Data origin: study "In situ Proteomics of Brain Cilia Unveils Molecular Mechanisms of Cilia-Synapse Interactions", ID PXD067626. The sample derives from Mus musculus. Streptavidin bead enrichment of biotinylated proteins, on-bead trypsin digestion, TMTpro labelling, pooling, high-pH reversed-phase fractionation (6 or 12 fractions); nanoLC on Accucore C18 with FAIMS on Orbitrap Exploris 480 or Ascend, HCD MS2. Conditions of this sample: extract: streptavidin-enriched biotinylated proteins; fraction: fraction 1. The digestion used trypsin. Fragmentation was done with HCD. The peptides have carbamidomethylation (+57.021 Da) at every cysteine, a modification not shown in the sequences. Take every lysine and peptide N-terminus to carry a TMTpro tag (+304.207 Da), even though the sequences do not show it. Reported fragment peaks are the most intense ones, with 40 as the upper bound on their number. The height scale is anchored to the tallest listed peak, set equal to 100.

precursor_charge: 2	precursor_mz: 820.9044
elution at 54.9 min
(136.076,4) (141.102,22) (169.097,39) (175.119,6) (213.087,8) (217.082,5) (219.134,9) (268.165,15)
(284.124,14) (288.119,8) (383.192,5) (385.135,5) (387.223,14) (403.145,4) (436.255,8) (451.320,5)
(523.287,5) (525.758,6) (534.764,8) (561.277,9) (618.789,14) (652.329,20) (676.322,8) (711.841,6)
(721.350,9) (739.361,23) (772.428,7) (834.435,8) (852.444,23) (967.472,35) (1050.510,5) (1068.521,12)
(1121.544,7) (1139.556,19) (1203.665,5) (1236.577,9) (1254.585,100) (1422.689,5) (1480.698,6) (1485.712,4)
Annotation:
| m/z | ion |
|---|---|
| 219.134 | y2 |
| 387.223 | y4 |
| 436.255 | b1 |
| 523.287 | b2 |
| 652.329 | b3 |
| 739.361 | b4 |
| 852.444 | b5 |
| 967.472 | b6 |
| 1068.521 | b7 |
| 1139.556 | b8 |
| 1254.585 | b9 |
| 721.350 | b4-H2O |
| 834.435 | b5-H2O |
| 1050.510 | b7-H2O |
| 1121.544 | b8-H2O |
| 1236.577 | b9-H2O |
| 141.102 | int(PA-CO) |
| 169.097 | int(PA) |
| 213.087 | int(DP) |
| 217.082 | int(SE) |
| 268.165 | int(PAV) |
| 284.124 | int(ADP) |
| 288.119 | int(DTA) |
| 383.192 | int(DPAV) |
| 403.145 | int(DTAD) |
Proposed peptide: MSESLDTADPAVT
How sure: 99%
Monoisotopic mass: 1639.7936 Da
Mass error: +0.4 ppm
Intensity explained: 81%
Bonds covered: 10 of 12
Organism: Mus musculus
Observed mass: 1639.794 Da
Residues the ladder does not order: P10-A11, V12-T13